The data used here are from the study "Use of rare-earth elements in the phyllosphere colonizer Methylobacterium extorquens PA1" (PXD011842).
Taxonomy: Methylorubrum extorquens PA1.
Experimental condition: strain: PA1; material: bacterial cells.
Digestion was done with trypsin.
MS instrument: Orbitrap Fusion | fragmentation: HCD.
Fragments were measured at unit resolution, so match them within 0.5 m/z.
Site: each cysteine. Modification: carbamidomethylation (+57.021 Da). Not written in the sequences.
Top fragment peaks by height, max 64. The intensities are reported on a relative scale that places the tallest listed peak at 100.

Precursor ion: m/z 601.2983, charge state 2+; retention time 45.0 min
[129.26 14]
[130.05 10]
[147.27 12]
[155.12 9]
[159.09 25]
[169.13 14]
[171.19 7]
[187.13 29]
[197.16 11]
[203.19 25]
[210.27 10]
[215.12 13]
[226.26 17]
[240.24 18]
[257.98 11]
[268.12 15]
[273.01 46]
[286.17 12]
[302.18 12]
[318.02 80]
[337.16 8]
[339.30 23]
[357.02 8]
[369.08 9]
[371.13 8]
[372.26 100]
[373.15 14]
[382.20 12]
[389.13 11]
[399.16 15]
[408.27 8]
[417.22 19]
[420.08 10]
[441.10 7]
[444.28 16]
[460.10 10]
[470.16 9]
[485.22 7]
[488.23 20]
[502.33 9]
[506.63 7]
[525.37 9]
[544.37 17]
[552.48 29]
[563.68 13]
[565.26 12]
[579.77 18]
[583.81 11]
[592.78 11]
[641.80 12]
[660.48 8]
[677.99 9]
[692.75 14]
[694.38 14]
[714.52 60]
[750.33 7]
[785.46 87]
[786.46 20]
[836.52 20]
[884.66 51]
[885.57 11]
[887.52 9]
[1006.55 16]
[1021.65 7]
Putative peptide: DAMVALGGDPQK - 0.99
PTMs: none; Molecular formula: C50H84N14O18S; Calculated monoisotopic mass: 1200.5809 Da; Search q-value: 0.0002; Precursor neutral mass: 1200.582 Da; Order not shown by the fragments: D1-A2, L6-G7, G8-D9, P10-Q11
Peak labels: 147.27 (y1); 159.09 (a2); 169.13 (b2-H2O); 187.13 (b2); 318.02 (b3); 372.26 (y3); 373.15 (y3 iso1); 389.13 (a4); 399.16 (b4-H2O); 417.22 (b4); 470.16 (b5-H2O or y4-NH3); 488.23 (b5); 544.37 (y5); 714.52 (y7); 785.46 (y8); 786.46 (y8 iso1); 884.66 (y9); 885.57 (y9 iso1)